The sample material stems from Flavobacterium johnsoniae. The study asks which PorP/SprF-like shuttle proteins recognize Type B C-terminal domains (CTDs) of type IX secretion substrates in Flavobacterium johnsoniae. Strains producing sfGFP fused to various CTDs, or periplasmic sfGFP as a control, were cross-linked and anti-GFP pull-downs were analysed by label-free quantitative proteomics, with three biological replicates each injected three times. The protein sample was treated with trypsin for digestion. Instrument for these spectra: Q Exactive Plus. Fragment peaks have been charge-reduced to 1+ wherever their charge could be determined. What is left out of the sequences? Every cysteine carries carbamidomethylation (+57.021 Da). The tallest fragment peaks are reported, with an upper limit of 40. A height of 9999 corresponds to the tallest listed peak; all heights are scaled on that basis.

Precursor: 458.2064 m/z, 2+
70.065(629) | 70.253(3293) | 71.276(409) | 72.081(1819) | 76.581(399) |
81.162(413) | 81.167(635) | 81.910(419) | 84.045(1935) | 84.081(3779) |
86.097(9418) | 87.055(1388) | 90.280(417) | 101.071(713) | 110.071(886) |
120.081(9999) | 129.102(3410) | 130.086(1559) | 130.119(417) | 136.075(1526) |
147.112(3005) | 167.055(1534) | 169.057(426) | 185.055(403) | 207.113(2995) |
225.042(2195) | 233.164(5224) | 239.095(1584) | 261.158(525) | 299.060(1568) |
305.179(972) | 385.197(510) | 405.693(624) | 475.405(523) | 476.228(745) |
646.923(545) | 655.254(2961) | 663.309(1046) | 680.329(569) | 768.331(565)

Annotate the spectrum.
147.112 y1; 261.158 y2; 768.331 y6; 655.254 b5; 129.102 y1-H2O; 130.086 y1-NH3; 72.081 immonium V; 84.081 immonium K-NH3; 87.055 immonium N; 120.081 immonium F

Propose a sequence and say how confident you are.
  FM[Oxidation]NVM[Oxidation]NK [high]

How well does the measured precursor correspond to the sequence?
The expected m/z is 458.2068, making the error -0.8 ppm.

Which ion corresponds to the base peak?
mz=120.081; ion=immonium F; description=the immonium ion of phenylalanine

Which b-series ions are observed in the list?
b5.